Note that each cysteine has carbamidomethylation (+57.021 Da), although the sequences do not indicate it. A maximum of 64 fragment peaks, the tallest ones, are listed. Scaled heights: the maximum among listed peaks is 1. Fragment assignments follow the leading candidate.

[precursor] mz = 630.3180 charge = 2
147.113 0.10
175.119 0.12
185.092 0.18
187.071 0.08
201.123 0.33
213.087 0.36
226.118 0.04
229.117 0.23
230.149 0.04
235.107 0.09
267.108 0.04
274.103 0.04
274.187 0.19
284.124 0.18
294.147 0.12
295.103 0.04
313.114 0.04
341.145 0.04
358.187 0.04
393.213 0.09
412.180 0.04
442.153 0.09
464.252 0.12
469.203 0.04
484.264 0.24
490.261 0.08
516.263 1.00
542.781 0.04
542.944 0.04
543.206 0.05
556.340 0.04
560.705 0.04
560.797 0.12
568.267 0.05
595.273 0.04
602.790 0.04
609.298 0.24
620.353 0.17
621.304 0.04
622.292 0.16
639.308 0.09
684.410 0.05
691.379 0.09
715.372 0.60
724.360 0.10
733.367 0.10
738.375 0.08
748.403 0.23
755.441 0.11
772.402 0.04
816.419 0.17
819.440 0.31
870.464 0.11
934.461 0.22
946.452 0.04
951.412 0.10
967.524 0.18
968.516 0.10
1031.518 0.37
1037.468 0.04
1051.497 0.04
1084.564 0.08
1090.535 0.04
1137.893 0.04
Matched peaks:
147.113  y1+
294.147  y2+
393.213  y3+
464.252  y4+
620.353  y6+
691.379  y7+
748.403  y8+
819.440  y9+
934.461  y10+
1031.518  y11+
516.263  y11++
229.117  b2+
230.149  y2-CH4SO+
556.340  y6-CH4SO+
755.441  y9-CH4SO+
870.464  y10-CH4SO+
967.524  y11-CH4SO+
484.264  y11-CH4SO++
622.292  b7-H2O+
201.123  a2+
621.304  precursor-H2O++
185.092  internal PD-CO
187.071  internal DA
213.087  internal PD
284.124  internal PDA
341.145  internal PDAG
412.180  internal PDAGA
469.203  internal PDAGAG
Sequences that fit:
1. VEPDAGAGVAVM[Oxidation]K (0.99)
Mods: oxidation on M12
Monoisotopic mass: 1258.6227 Da
Error: -1.0 ppm
Bond coverage: 10 of 12
Protein's organism: Homo sapiens
Precursor neutral mass: 1258.621 Da
Order not fixed by the main ion series: V1-E2, G8-V9

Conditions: Sample from Homo sapiens. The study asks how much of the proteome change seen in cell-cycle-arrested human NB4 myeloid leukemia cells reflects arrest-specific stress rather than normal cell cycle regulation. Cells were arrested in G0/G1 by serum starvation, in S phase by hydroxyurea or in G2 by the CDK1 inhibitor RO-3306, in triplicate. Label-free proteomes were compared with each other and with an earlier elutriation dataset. For these spectra the fragmentation method was HCD.